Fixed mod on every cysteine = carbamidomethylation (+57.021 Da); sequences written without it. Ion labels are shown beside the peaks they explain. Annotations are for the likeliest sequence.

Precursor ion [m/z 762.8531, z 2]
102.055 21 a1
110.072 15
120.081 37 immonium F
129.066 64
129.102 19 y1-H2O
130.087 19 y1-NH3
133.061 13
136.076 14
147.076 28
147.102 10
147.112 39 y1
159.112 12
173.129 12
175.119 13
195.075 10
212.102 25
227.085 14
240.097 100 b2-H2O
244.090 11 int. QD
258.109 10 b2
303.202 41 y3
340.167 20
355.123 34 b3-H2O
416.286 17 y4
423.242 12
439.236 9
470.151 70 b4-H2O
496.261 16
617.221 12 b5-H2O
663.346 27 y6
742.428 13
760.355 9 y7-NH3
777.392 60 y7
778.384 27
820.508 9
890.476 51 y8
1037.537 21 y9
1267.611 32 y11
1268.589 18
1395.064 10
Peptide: EQDDFLNSCIGVK, firm, 99%
Theoretical neutral mass: 1523.6926 Da
Measured neutral mass: 1523.692 Da
Order not shown by the fragments: E1-Q2, S8-C9, G11-V12

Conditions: Protease for the digest: trypsin. The instrument was Q Exactive HF, and the fragmentation method was HCD.